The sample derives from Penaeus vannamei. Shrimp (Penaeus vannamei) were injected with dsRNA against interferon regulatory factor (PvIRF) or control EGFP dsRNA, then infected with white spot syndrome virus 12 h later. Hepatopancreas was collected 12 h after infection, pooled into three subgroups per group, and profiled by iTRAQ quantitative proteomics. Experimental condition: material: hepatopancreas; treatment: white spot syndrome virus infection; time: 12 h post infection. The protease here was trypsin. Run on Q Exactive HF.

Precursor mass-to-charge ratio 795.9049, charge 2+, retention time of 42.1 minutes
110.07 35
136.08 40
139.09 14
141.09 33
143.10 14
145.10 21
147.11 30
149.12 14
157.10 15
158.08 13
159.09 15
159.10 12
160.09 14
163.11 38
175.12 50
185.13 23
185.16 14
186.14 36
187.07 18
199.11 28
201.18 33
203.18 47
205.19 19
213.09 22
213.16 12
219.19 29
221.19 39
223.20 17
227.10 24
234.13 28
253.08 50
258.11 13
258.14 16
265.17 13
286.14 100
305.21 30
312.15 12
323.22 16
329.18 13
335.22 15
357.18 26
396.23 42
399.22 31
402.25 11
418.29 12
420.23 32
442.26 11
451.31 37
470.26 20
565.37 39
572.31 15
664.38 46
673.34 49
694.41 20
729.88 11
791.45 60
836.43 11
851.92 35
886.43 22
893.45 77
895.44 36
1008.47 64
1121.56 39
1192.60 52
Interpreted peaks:
mz,ion
136.08,Y immonium
175.12,y1
187.07,b2
258.14,a3
286.14,b3
357.18,internal ALDG
399.22,b4
402.25,y3
442.26,a5
470.26,b5
664.38,y5
836.43,y7
893.45,y8
1008.47,y9
1121.56,y10
1192.60,y11
Assignment: ADVIALDGGDVYQVR
Match probability: 99%
Alternatives: none in contention
Mods: none; Backbone bonds with an ion: 10 of 14; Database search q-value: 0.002; Protein: Pacifastin heavy chain (C7M84_006786, A0A423TE04); Residues: 405-419; Precursor neutral mass: 1589.795 Da